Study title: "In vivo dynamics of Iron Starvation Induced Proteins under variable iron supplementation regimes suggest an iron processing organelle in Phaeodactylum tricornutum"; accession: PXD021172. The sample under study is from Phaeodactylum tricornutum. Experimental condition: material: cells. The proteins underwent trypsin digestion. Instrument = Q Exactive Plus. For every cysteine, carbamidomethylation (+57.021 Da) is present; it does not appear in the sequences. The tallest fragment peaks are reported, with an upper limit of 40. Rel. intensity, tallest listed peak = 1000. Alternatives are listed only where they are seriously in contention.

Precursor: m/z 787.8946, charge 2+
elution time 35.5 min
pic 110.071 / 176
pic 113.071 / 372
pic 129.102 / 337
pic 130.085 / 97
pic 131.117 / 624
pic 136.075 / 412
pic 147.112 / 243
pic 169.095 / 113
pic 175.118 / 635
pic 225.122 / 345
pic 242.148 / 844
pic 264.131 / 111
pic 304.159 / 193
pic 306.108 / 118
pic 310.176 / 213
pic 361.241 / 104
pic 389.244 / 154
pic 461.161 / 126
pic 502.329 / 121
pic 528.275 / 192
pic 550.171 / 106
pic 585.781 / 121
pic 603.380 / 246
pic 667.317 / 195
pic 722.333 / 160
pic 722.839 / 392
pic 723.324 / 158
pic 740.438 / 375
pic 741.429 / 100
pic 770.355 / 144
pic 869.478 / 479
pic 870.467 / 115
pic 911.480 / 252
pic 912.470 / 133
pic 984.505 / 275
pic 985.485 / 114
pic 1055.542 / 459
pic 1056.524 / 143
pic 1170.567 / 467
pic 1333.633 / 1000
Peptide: IQYDADEHTLTIR
P(correct): 99%
Other candidates: -
Modified residues: none; Chemical formula: C68H107N19O24; Theoretical neutral mass: 1573.7736 Da; Error: +0.6 ppm; Matched intensity: 62%; Cleavages seen: 10 of 12; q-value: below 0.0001; Protein match: Heat shock protein 90 (PTTT1_LOCUS36965, A0A8J9SS28); Residues: 72-84
Ion assignments:
mz,ion
110.071,Imm-H
136.075,Imm-Y
175.118,y1
225.122,b2-NH3
242.148,b2
389.244,y3
502.329,y4
528.275,y9²⁺
603.380,y5
667.317,y11²⁺
722.839,y12-NH3²⁺
740.438,y6
869.478,y7
984.505,y8
1055.542,y9
1170.567,y10
1333.633,y11